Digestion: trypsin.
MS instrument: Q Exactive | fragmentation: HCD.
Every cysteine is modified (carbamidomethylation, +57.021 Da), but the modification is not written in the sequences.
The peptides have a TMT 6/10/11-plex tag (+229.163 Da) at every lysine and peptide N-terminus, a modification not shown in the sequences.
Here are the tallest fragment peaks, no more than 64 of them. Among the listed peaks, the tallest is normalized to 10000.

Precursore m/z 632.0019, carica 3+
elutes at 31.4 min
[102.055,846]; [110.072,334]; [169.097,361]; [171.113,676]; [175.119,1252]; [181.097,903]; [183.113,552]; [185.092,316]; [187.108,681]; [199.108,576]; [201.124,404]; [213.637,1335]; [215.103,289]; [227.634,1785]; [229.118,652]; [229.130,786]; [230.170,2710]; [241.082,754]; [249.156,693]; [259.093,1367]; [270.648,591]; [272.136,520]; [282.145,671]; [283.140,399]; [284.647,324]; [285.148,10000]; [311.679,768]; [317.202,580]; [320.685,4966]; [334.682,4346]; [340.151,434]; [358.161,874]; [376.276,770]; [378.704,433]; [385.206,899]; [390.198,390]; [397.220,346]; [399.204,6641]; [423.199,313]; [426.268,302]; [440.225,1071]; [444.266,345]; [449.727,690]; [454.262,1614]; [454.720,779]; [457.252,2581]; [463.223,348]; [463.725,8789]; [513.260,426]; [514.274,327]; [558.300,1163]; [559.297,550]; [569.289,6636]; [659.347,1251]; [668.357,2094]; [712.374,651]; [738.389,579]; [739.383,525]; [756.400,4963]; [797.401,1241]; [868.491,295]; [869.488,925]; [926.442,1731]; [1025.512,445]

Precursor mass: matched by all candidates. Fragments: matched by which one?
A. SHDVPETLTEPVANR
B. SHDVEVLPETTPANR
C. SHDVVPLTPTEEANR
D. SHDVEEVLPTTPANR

D, SHDVEEVLPTTPANR.

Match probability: 99%
Identified fragments: Imm-E at 102.055 | Imm-H at 110.072 | internal PA at 169.097 | internal PT-CO at 171.113 | y1 at 175.119 | internal PT-H2O at 181.097 | internal DV-CO at 187.108 | internal PT at 199.108 | internal VE-CO at 201.124 | internal DV at 215.103 | b2^2+ at 227.634 | internal VE at 229.118 | y4^2+ at 229.130 | whole tag at 230.170 | internal EE-H2O at 241.082 | internal EE at 259.093 | y5-H2O^2+ at 270.648 | y2-NH3 at 272.136 | internal PAN at 283.140 | b3^2+ at 285.148 | b1 at 317.202 | b4^2+ at 334.682 | internal VEE-H2O at 340.151 | internal VEE at 358.161 | y7^2+ at 378.704 | b5-H2O^2+ at 390.198 | b5^2+ at 399.204 | a2 at 426.268 | y4-NH3 at 440.225 | b2 at 454.262 | b6-H2O^2+ at 454.720 | y4 at 457.252 | b6^2+ at 463.725 | b7^2+ at 513.260 | y5 at 558.300 | b3 at 569.289 | y6 at 659.347 | b4 at 668.357 | y7-H2O at 738.389 | y7 at 756.400 | b5 at 797.401 | y8 at 869.488 | b6 at 926.442 | b7 at 1025.512